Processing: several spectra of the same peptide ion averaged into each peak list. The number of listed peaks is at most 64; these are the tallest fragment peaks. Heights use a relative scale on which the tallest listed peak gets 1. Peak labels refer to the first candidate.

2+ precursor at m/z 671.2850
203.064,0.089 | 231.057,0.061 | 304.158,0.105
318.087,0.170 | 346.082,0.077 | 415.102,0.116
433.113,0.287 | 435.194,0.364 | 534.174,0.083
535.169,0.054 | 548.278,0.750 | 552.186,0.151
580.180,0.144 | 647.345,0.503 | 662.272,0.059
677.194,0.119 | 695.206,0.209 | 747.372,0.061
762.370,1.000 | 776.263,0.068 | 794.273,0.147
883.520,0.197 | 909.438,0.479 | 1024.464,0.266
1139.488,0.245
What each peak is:
mz,ion
762.370,y6
548.278,y4
647.345,y5
909.438,y7
435.194,y3
433.113,b4
1024.464,y8
1139.488,y9
695.206,b6
318.087,b3
552.186,a5
794.273,b7
580.180,b5
677.194,b6-H2O
415.102,b4-H2O
304.158,y2
203.064,b2
346.082,internal DDD
776.263,b7-H2O
231.057,internal DD
662.272,p-H2O^2+
Leading candidate: SDDDFDVLMER - 0.99
Modified residues: none
Chemical formula: C55H84N14O23S
Calculated monoisotopic mass: 1340.5554 Da
Explained intensity: 93%
Order not fixed by the main ion series: S1-D2, E10-R11

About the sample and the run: The sample material stems from Zea mays. Fragmentation was done with CID.